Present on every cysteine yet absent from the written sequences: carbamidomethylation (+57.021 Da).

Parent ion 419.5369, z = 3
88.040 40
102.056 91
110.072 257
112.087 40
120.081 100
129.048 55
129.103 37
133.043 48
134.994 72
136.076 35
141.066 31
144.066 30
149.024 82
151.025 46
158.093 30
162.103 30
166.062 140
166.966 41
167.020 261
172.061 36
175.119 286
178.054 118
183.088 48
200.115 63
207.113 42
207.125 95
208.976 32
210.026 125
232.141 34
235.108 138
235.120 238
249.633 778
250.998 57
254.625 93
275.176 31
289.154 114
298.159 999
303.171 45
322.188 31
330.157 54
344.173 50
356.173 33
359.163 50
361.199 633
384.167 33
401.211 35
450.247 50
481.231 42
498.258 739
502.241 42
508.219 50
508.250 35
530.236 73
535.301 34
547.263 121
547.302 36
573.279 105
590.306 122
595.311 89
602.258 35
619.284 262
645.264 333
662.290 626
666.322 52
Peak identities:
- y1 +R, 175.119
- y2 +W, 361.199
- y3 +H, 498.258
- y3++, 249.633
- y4 +P, 595.311
- y4++, 298.159
- b1 +[Carbamyl]-R, 200.115
- b4 +FAE, 547.263
- b5 +D, 662.290
- y1-NH3, 158.093
- y2-NH3, 344.173
- y3-NH3, 481.231
- b2-NH3, 330.157
- b4-NH3, 530.236
- b5-NH3, 645.264
- internal PH-CO, 207.125
- internal PH, 235.120
- immonium D, 88.040
- immonium E, 102.056
- immonium H, 110.072
- immonium R-NH3, 112.087
- immonium F, 120.081
Best hit: [Carbamyl]-RFAEDPHWR
Certainty: 90%
Other possibilities: none
Mods: carbamylation on the N-terminus
Chemical formula: C56H77N19O15
Calculated monoisotopic mass: 1255.5847 Da
Bond coverage: 6 of 8
Protein match: Mannosylglycerate hydrolase MGH1-like glycoside hydrolase domain-containing protein (NITINOP_0664, A0A0S4KMP4)
Location: 844-852
Precursor neutral mass: 1255.589 Da

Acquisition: The sample material stems from Candidatus Nitrospira inopinata. Cleavage enzyme: trypsin. Tandem mass spectra were obtained on Q Exactive HF by means of HCD fragmentation.